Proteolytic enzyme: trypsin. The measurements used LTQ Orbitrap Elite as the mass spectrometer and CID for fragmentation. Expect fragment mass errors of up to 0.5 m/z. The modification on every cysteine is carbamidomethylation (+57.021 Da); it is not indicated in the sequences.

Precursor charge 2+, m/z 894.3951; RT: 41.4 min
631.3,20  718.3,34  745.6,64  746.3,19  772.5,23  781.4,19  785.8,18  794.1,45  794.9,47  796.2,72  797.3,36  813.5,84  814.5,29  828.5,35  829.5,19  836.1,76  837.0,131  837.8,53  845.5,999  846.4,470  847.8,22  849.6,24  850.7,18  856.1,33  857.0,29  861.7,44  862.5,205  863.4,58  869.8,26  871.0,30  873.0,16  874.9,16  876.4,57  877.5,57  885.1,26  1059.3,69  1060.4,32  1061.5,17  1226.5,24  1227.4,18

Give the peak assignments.
- y6, 718.3
- y9, 1059.3
- y10, 1226.5
- b6-H3PO4, 631.3
- b14-H3PO4++, 772.5
- precursor-H3PO4++, 845.5
- y9 iso1, 1060.4
- y10 iso1, 1227.4

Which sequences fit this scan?
TVTM[+15.9949]IS[+79.9663]PEDEQKGEK, 98%

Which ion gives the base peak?
The ion at m/z 845.5 is precursor-H3PO4++, corresponding to the whole peptide after loss of phosphoric acid.

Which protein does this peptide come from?
Uncharacterized protein KIAA0513 (Kiaa0513, Q8R0A7), residues 270 to 284; it is shared, with other genes numbering 1.

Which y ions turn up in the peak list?
y6, y9 and y10.

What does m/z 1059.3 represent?
m/z 1059.3 is labelled y9, which refers to the last 9 residues (PEDEQKGEK), charge 1+.